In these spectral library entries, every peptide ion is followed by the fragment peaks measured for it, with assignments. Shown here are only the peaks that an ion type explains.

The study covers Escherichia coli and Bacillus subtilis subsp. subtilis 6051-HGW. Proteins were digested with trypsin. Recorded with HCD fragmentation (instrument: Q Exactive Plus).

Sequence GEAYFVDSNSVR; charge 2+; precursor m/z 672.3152
(120.081 70) [Imm-F]
(136.076 32) [Imm-Y]
(158.093 6) [y(1)-NH3+]
(159.077 10) [a(2)+]
(175.119 9) [y(1)+]
(187.071 65) [b(2)+]
(207.112 21) [int AY-CO]
(235.108 9) [int AY]
(258.109 66) [b(3)+]
(283.143 22) [int YF-CO]
(311.137 8) [int YF]
(562.294 32) [y(5)+]
(677.319 50) [y(6)+]
(776.391 88) [y(7)+]
(923.459 100) [y(8)+]
(1086.515 18) [y(9)+]
How sure: confident, 99%

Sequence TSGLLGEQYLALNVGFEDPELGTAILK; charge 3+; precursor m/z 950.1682
(205.097 4) [int GF]
(214.118 7) [int NV]
(228.097 5) [b(3)-H2O+]
(228.134 19) [int LN]
(245.078 5) [int ED]
(246.107 3) [b(3)+]
(260.196 14) [y(2)+]
(299.171 7) [int ALN]
(331.198 8) [a(4)+]
(342.130 3) [int EDP]
(359.192 21) [b(4)+]
(373.278 5) [y(3)+]
(444.323 6) [y(4)+]
(471.287 27) [y(9)++]
(472.276 7) [b(5)+]
(545.364 4) [y(5)+]
(602.387 26) [y(6)+]
(658.335 6) [b(7)+]
(715.470 17) [y(7)+]
(786.392 7) [b(8)+]
(844.521 4) [y(8)+]
(858.458 7) [y(16)++]
(941.565 100) [y(9)+]
(1056.597 40) [y(10)+]
(1062.531 6) [b(10)+]
(1115.572 17) [b(11)-H2O+]
(1133.584 34) [b(11)+]
(1185.632 27) [y(11)+]
(1246.663 7) [b(12)+]
(1332.695 26) [y(12)+]
(1360.698 7) [b(13)+]
(1389.722 72) [y(13)+]
(1516.821 5) [b(15)+]
How sure: confident, 99%

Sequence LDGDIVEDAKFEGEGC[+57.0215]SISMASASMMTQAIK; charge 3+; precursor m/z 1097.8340
(229.118 18) [b(2)+]
(260.196 20) [y(2)+]
(288.083 9) [int DGD]
(373.173 7) [a(4)+]
(401.166 62) [b(4)+]
(404.123 5) [int GEGC[+57.0215]]
(405.213 4) [int KFE]
(415.179 5) [int VEDA]
(459.293 10) [y(4)+]
(514.251 19) [b(5)+]
(560.341 26) [y(5)+]
(613.320 24) [b(6)+]
(691.383 21) [y(6)+]
(742.362 6) [b(7)+]
(822.423 21) [y(7)+]
(857.392 22) [b(8)+]
(902.890 6) [b(17)-H2O++]
(909.455 48) [y(8)+]
(928.435 9) [b(9)+]
(980.487 33) [y(9)+]
(1067.522 100) [y(10)+]
(1138.555 81) [y(11)+]
(1182.534 5) [y(22)++]
(1269.588 43) [y(12)+]
(1356.633 96) [y(13)+]
(1389.638 18) [b(13)+]
(1469.710 9) [y(14)+]
(1518.688 18) [b(14)+]
(1556.738 7) [y(15)+]
(1935.831 7) [b(18)+]
How sure: confident, 99%